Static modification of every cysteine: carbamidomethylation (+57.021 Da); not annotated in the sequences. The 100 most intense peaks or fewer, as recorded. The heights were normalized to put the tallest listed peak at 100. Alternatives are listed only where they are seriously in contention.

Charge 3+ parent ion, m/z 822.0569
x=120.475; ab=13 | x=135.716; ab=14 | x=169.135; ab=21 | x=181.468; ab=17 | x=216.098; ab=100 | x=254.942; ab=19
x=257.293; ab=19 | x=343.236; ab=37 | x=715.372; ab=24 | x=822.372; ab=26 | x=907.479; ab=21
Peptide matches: {"TNIFSLQNTPDEM[+15.9949]EIEQDPVK": "60%", "none of these": "40%"}
Fragment annotation:
- y(3) +PVK, 343.236
- y(6) +EQD, 715.372
- b(2) +TN, 216.098

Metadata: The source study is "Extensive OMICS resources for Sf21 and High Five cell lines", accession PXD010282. Species in the dataset: Spodoptera frugiperda and Trichoplusia ni. Experimental condition: strain: High Five; material: cells; extract: tryptic peptides, high pH reversed-phase prefractionated; method: MaxQuant Andromeda peak list, HCD FTMS. Proteolysis: trypsin. These are deconvoluted peaks, so an ion of higher charge, the precursor included, can appear at its 1+ m/z.